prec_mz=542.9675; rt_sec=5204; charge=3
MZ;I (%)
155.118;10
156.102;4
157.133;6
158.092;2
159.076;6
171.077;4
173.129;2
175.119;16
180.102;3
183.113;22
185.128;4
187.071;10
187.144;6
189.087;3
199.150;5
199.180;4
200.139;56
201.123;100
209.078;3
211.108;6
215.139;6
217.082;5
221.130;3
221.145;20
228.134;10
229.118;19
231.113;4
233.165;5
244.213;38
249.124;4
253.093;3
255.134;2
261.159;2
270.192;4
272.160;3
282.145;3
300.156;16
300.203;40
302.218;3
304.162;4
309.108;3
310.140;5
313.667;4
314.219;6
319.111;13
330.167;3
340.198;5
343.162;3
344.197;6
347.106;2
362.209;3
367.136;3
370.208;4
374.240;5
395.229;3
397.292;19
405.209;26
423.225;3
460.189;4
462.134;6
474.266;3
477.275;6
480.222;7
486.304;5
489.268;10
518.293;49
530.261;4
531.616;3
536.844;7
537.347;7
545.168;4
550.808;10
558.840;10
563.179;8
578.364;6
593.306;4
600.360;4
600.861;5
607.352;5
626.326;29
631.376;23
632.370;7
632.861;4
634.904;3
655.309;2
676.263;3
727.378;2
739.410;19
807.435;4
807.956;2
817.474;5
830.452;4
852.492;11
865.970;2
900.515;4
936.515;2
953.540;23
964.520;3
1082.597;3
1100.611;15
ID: NLDALFTLIHDNLK - 0.99
Molecular formula: C74H119N19O22 | Theoretical neutral mass: 1625.8777 Da | Mass error: +1.8 ppm | Explained intensity: 28% | Cleavages seen: 10 of 13 | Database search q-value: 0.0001 | Source protein: RWD domain-containing protein (EHI_128150, C4M533) | Taxon: Entamoeba histolytica | Order not shown by the fragments: N1-L2, N12-K14
Explained peaks: [(374.240, "y3"), (489.268, "y4"), (626.326, "y5"), (313.667, "y5^2"), (739.410, "y6"), (370.208, "y6^2"), (852.492, "y7"), (953.540, "y8"), (477.275, "y8^2"), (1100.611, "y9"), (550.808, "y9^2"), (607.352, "y10^2"), (228.134, "b2"), (343.162, "b3"), (936.515, "y8-NH3"), (1082.597, "y9-H2O"), (211.108, "b2-NH3"), (200.139, "a2"), (300.156, "int(LDA)"), (344.197, "int(LFT-H2O)"), (362.209, "int(LFT)"), (367.136, "int(HDN)"), (480.222, "int(IHDN)")]
Likely also present: DLTDYLM[+15.9949]KILTER (3+, m/z 542.95): y1 175.119, b2 229.118, y2 304.162, b3 330.167, y3 405.209, y4 518.293, y5 631.376

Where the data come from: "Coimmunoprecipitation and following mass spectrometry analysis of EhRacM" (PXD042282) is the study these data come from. The sample comes from Entamoeba histolytica HM-1:IMSS. The study asks which proteins bind the Rho small GTPase EhRacM, a negative regulator of macropinocytosis in Entamoeba histolytica. HA-tagged EhRacM and an empty HA vector (mock) were expressed in trophozoites, crosslinked, and immunoprecipitated with anti-HA. Three independent co-IP pairs were analysed by shotgun proteomics. Recorded for this sample: strain: HM-1:IMSS; material: trophozoites; genotype: empty vector (pEhEx-HA mock); treatment: DSP crosslinking; medium: BIS medium; extract: anti-HA co-immunoprecipitation eluate. Peptides were generated by digestion with trypsin. Instrument used: Orbitrap Fusion Lumos.